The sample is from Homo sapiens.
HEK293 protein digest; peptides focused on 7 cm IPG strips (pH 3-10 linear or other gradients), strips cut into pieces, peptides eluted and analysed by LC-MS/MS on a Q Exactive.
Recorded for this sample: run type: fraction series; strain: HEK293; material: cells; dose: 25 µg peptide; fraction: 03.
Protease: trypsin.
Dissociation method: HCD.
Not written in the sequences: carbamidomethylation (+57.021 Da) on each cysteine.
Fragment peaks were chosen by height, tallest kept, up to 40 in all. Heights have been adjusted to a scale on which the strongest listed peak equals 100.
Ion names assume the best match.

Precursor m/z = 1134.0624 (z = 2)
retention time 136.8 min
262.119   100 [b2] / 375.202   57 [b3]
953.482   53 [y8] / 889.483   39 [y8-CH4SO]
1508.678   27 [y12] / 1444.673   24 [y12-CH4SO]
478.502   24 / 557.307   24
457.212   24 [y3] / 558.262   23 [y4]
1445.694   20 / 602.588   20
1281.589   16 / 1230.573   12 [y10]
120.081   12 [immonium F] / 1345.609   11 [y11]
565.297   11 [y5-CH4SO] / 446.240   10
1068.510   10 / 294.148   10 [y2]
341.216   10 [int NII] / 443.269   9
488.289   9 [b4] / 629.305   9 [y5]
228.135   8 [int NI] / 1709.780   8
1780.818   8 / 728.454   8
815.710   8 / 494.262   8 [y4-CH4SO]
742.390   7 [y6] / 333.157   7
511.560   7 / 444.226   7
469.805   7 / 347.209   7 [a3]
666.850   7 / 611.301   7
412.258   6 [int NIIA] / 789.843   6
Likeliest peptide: FNIIASLYDYNPNLATYM[Oxidation]K
Confidence in the match: confident
Lower-ranked matches: n/a
Mods: oxidation on M18
Theoretical neutral mass: 2266.0980 Da
Explained intensity: 69%
Bonds covered: 12 of 18
Precursor neutral mass: 2266.110 Da
Order taken from the database: F1-N2, A5-L7, Y10-N11, P12-N13, M18-K19